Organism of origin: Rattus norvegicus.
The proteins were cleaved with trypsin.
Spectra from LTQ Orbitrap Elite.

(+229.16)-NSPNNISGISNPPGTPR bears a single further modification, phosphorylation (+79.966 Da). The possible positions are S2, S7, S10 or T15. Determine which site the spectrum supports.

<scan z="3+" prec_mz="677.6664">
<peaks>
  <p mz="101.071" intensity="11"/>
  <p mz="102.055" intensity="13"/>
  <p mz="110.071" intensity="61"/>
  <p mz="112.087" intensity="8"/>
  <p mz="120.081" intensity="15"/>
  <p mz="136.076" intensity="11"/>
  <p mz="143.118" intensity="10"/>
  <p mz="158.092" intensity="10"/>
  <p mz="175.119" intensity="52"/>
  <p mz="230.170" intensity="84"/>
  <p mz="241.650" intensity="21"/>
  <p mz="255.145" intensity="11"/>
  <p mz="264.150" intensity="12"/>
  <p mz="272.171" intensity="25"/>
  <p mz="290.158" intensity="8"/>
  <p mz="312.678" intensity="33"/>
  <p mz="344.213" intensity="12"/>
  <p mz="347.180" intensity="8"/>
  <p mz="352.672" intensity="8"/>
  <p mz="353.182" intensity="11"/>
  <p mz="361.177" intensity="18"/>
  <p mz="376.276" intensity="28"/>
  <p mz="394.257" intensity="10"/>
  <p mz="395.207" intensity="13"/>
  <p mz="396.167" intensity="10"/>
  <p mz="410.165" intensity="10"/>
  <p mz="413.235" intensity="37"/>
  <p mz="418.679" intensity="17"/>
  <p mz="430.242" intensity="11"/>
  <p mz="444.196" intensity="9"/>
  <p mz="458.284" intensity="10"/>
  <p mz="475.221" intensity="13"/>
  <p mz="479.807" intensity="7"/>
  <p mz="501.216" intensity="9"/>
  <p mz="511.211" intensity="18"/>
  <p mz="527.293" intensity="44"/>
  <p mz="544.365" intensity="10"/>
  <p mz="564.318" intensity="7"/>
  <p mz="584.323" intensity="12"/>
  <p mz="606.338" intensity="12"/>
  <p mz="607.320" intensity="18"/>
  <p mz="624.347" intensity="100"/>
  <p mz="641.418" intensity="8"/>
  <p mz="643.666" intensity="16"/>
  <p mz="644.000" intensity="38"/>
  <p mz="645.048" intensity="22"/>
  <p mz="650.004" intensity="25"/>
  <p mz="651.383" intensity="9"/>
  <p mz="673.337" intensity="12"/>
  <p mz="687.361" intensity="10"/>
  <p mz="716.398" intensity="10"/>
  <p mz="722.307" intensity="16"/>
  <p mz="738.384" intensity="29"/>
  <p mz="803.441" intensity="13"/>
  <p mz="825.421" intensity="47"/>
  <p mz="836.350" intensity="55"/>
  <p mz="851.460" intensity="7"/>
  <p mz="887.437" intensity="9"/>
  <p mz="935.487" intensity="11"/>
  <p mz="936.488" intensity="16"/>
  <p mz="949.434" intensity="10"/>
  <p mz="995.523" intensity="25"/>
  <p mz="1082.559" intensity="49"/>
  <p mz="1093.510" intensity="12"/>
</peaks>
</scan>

Judged by b2 at 511.211, b5 at 836.350 and y11 at 1082.559, the fit is to S2 and not to S7. Take y8 at 825.421, b5 at 836.350 and y11 at 1082.559: this evidence fits S2 and not S10. Looking at y6 at 624.347, b5 at 836.350 and y11 at 1082.559, the match is with S2, not with T15. The modification is assigned to S2: (+229.16)-NS(+79.97)PNNISGISNPPGTPR.

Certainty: 0.99
Peaks accounted for: imm(R-NH3) (112.087), y1-NH3 (158.092), y1 (175.119), whole tag (230.170), y2-NH3 (255.145), y5 2+ (264.150), y2 (272.171), y6 2+ (312.678), b1 (344.213), int. PPGT (353.182), b2-H3PO4 (413.235), y4 (430.242), b2 (511.211), y5 (527.293), y6-H2O (606.338), y6-NH3 (607.320), y6 (624.347), b4 (722.307), y7 (738.384), y8 (825.421), b5 (836.350), b6-H3PO4 (851.460), b6 (949.434), y10 (995.523), y11 (1082.559)